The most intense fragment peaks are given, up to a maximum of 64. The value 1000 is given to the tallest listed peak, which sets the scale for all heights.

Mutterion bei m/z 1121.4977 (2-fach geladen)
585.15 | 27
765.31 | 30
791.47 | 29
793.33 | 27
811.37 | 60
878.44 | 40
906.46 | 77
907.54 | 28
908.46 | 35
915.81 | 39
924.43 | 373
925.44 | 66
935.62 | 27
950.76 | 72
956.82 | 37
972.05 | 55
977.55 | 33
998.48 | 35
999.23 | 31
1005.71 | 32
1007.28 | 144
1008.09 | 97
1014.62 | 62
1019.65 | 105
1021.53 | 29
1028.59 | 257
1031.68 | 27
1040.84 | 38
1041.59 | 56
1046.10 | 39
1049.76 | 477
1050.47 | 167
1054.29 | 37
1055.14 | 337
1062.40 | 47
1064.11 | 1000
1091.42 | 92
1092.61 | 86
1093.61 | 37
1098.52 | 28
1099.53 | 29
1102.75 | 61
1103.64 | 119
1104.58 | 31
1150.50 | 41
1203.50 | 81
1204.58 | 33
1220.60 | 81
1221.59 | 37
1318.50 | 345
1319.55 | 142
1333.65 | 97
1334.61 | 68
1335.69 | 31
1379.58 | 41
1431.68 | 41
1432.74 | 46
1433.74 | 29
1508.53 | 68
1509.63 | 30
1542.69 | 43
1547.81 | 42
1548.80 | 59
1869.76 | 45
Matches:
- GEHTGTDIIPEGGDEPTYWAP (confidence 90%)
Molecular formula: C99H140N24O36; Mass error: -2.4 ppm; Share of listed intensity explained: 55%; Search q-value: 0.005; Source protein: Uridylate kinase (pyrH, A0A558GF61); Protein positions: 217-237; Species: Haloferax volcanii; Order taken from the database: G1-I8, G12-D14, P16-Y18, W19-A20
Peak assignments: {"b20^2": 1064.11, "b9": 924.43, "y12": 1318.50, "b20-18^2": 1055.14, "y19^2 or b19^2": 1028.59, "y12+i": 1319.55, "y19-18^2 or b19-18^2": 1019.65, "y11-18": 1203.50, "b9-18": 906.46, "b15": 1508.53, "b9+i": 925.44, "b8": 811.37, "y13+i": 1432.74, "b18": 1869.76, "b14": 1379.58, "y13": 1431.68, "b11": 1150.50, "y11-18+i": 1204.58, "b15+i": 1509.63, "b10": 1021.53, "b9-18+i": 907.54, "b8-18": 793.33}

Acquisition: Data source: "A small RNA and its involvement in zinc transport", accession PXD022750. Material from Haloferax volcanii was analysed. The sample: strain: H66; genotype: wild type; material: cells; extract: cytosolic fraction; medium: Hv-Ca medium with uracil; time: exponential phase (OD650 0.6-0.74). The peptides result from digestion with trypsin. The measurements used LTQ Orbitrap Velos as the mass spectrometer and CID for fragmentation. MS2 resolution: low (0.5 m/z tolerance).